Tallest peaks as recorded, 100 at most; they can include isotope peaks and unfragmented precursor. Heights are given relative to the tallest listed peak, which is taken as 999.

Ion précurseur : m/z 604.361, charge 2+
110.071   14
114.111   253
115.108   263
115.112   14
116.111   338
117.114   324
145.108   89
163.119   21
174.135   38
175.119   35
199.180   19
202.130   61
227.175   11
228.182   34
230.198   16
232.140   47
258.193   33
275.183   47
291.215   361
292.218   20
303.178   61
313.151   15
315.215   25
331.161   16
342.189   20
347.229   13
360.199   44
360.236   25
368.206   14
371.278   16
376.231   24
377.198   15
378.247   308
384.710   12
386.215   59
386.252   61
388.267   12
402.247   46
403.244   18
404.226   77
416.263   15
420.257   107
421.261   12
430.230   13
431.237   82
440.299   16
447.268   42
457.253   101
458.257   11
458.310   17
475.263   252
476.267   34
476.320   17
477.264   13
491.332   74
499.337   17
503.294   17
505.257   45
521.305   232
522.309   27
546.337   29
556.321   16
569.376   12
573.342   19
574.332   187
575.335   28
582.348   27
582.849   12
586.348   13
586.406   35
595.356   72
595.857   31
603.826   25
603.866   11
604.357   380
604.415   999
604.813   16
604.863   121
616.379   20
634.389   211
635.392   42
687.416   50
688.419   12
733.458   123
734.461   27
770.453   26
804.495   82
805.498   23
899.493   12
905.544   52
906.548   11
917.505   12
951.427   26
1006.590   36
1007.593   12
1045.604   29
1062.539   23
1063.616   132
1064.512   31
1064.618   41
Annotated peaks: 291.215 [y1 +K[iTRAQ4plex]]; 420.257 [y2 +E]; 521.305 [y3 +T]; 634.389 [y4 +L]; 733.458 [y5 +V]; 804.495 [y6 +A]; 905.544 [y7 +T]; 1006.590 [y8 +T]; 202.130 [b1 +[iTRAQ4plex]-G]; 303.178 [b2 +T]; 404.226 [b3 +T]; 475.263 [b4 +A]; 574.332 [b5 +V]; 687.416 [b6 +L]; 917.505 [b8 +TE]; 402.247 [y2-H2O]; 503.294 [y3-H2O]; 616.379 [y4-H2O]; 386.215 [b3-H2O]; 457.253 [b4-H2O]; 556.321 [b5-H2O]; 770.453 [b7-H2O]; 899.493 [b8-H2O]; 174.135 [a1]; 275.183 [a2]; 376.231 [a3]; 447.268 [a4]; 546.337 [a5]; 595.356 [prec-H2O 2+]; 604.357 [prec 2+]; 145.108 [tag ion]; 114.111 [tag reporter]; 115.108 [tag reporter]; 115.112 [tag reporter]; 116.111 [tag reporter]; 117.114 [tag reporter]; 292.218 [y1 13C]; 421.261 [y2 13C]; 458.257 [b4-H2O 13C]; 476.267 [b4 13C]; 522.309 [y3 13C]; 575.335 [b5 13C]; 595.857 [prec-H2O 2+ 13C]; 604.863 [prec 2+ 13C]; 635.392 [y4 13C]; 688.419 [b6 13C]; 734.461 [y5 13C]; 805.498 [y6 13C]; 906.548 [y7 13C]; 1007.593 [y8 13C]
Proposed peptide: [iTRAQ4plex]-GTTAVLTEK[iTRAQ4plex]
Estimated confidence: almost certain
Modified residues: an iTRAQ 4-plex tag on the N-terminus and an iTRAQ 4-plex tag on K9; From protein: Proteasome subunit beta type-7 (Psmb7, P70195); Location: 250-258

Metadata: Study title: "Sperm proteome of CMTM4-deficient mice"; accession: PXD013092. The sample was obtained from Mus musculus. Sample conditions: material: sperm; itraq mix: Cmtm4 knockout and wild type. The protein sample was treated with trypsin for digestion. The measurements were made on Q Exactive.